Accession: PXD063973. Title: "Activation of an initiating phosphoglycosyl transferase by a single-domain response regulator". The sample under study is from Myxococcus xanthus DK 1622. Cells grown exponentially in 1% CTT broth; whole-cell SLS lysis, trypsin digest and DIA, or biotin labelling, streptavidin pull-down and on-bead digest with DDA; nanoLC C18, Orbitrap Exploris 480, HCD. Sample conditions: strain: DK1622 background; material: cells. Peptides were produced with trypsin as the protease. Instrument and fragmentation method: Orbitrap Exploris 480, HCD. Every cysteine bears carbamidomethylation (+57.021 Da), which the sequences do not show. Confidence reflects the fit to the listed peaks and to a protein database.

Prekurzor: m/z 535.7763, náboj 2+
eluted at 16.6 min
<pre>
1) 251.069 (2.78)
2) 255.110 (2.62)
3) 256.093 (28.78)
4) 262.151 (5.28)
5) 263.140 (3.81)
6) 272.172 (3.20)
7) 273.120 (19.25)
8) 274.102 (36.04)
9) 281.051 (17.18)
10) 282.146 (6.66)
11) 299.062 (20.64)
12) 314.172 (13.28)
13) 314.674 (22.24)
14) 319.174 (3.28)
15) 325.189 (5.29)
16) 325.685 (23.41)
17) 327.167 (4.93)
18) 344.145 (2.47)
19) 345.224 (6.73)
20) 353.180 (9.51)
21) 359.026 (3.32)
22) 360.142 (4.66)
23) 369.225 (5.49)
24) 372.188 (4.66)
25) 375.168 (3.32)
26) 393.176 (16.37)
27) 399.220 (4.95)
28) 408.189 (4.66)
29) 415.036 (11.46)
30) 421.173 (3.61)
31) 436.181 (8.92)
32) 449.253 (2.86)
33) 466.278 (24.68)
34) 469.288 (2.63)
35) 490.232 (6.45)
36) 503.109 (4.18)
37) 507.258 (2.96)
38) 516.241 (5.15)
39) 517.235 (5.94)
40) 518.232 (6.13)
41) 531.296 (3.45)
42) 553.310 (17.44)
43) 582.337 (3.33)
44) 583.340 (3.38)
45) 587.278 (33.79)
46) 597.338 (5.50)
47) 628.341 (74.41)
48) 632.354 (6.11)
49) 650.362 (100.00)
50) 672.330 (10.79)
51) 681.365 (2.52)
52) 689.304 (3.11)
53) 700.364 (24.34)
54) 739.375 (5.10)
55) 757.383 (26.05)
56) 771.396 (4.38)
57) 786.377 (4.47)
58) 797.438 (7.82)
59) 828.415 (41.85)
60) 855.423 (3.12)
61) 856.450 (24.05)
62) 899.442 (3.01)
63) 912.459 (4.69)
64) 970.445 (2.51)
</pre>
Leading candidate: DVVEPADVAR (confident, 99%)
Calculated monoisotopic mass: 1069.5404 Da
Error: -2.2 ppm
Backbone bonds with an ion: 4 of 9
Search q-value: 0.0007
Source protein: ClpA/B family protein (MXAN_4178, Q1D4S0)
Location: 502-511
Neutral mass: 1069.538 Da
Residues the ladder does not order: D1-V2, P5-D7, V8-R10
Explained peaks:
<pre>
1) 251.069 (2.78) "?"
2) 255.110 (2.62) "?"
3) 256.093 (28.78) "?"
4) 262.151 (5.28) "?"
5) 263.140 (3.81) "?"
6) 272.172 (3.20) "?"
7) 273.120 (19.25) "?"
8) 274.102 (36.04) "?"
9) 281.051 (17.18) "?"
10) 282.146 (6.66) "?"
11) 299.062 (20.64) "?"
12) 314.172 (13.28) "b3"
13) 314.674 (22.24) "y6²⁺"
14) 319.174 (3.28) "?"
15) 325.189 (5.29) "?"
16) 325.685 (23.41) "?"
17) 327.167 (4.93) "?"
18) 344.145 (2.47) "?"
19) 345.224 (6.73) "y3"
20) 353.180 (9.51) "?"
21) 359.026 (3.32) "?"
22) 360.142 (4.66) "?"
23) 369.225 (5.49) "?"
24) 372.188 (4.66) "?"
25) 375.168 (3.32) "?"
26) 393.176 (16.37) "?"
27) 399.220 (4.95) "?"
28) 408.189 (4.66) "?"
29) 415.036 (11.46) "?"
30) 421.173 (3.61) "?"
31) 436.181 (8.92) "?"
32) 449.253 (2.86) "?"
33) 466.278 (24.68) "?"
34) 469.288 (2.63) "?"
35) 490.232 (6.45) "?"
36) 503.109 (4.18) "?"
37) 507.258 (2.96) "?"
38) 516.241 (5.15) "?"
39) 517.235 (5.94) "?"
40) 518.232 (6.13) "?"
41) 531.296 (3.45) "?"
42) 553.310 (17.44) "?"
43) 582.337 (3.33) "?"
44) 583.340 (3.38) "?"
45) 587.278 (33.79) "?"
46) 597.338 (5.50) "?"
47) 628.341 (74.41) "y6"
48) 632.354 (6.11) "?"
49) 650.362 (100.00) "?"
50) 672.330 (10.79) "?"
51) 681.365 (2.52) "?"
52) 689.304 (3.11) "?"
53) 700.364 (24.34) "?"
54) 739.375 (5.10) "y7-H2O"
55) 757.383 (26.05) "y7"
56) 771.396 (4.38) "?"
57) 786.377 (4.47) "?"
58) 797.438 (7.82) "?"
59) 828.415 (41.85) "?"
60) 855.423 (3.12) "?"
61) 856.450 (24.05) "y8"
62) 899.442 (3.01) "?"
63) 912.459 (4.69) "?"
64) 970.445 (2.51) "?"
</pre>
Looks chimeric with: ASDFPSPPPR (2+), giving 272.172 -> y2 | 274.102 -> b3 | 369.225 -> y3 | 421.173 -> b4 | 466.278 -> y4 | 553.310 -> y5 | 650.362 -> y6 | 912.459 -> y8